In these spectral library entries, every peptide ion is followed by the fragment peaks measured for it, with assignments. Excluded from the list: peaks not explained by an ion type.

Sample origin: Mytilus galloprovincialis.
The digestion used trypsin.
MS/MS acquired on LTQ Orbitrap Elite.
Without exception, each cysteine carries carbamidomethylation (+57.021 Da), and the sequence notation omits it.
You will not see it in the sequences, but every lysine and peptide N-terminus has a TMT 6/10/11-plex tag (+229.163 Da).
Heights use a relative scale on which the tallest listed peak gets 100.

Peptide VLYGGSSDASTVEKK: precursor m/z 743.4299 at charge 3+
136.076 8 Y immonium
230.170 100 whole tag
301.243 34 a1
329.238 51 b1
376.277 21 y1
442.322 29 b2
605.387 39 b3
662.412 13 b4
862.575 17 y3
1008.519 49 b8
1149.721 22 y6
1249.620 9 b11-H2O
1422.824 15 y9
1623.891 19 y12
Probability: 99%

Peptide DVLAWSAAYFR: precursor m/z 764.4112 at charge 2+
120.081 36 F immonium
136.076 37 Y immonium
159.091 57 W immonium
175.119 43 y1
230.171 33 whole tag
305.161 26 y2-NH3
345.198 67 b1
416.272 29 a2
444.266 27 b2
557.349 49 b3
628.389 66 b4
814.465 42 b5
900.434 33 y7
971.469 46 y8
972.535 30 b7
1084.555 60 y9
1183.628 100 y10
Probability: 99%

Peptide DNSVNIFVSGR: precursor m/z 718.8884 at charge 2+
120.081 25 F immonium
158.093 8 y1-NH3
175.119 20 y1
230.171 45 whole tag
302.146 15 y3-NH3
319.173 14 y3
345.198 12 b1
459.242 11 b2
518.280 10 a3
546.273 19 b3
565.312 13 y5
645.343 14 b4
678.393 11 y6
731.388 7 a5
759.386 100 b5
792.437 14 y7
844.472 9 a6
872.469 41 b6
978.539 11 y9
1019.537 28 b7
1075.557 10 y10-NH3
1092.578 61 y10
Probability: 99%